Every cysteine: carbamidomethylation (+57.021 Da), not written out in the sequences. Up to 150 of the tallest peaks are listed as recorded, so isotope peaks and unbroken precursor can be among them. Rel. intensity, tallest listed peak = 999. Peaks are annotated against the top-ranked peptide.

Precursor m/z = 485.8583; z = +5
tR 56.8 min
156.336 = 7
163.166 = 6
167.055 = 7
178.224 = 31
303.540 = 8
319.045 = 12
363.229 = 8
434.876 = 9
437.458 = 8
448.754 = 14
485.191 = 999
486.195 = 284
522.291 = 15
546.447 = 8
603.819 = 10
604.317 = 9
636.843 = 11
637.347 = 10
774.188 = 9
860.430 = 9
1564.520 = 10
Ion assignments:
ion	m/z
y(8) 2+	448.754
y(9) 2+	522.291
y(10) 2+	603.819
b(8)-H2O	860.430
y(10) 2+ isotope	604.317
Peptide call: SSFREGLTVLEYFINTHGARK
How sure: about even, 60%
Competing matches: another sequence or form - about even, 40%
Observed mass: 2424.255 Da

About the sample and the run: Species sampled: Mycolicibacterium smegmatis. Recorded for this sample: material: cells; genotype: CarD-FLAG; treatment: anhydrotetracycline induction; dose: 1 ng/mL anhydrotetracycline; time: exponential phase (6 h); medium: Middlebrook 7H9 with 0.2% glycerol and 0.05% Tween 80; extract: anti-FLAG immunoprecipitation eluate. Cleaved with trypsin. Mass spectrometer: Orbitrap Fusion Lumos. Fragmentation method: HCD.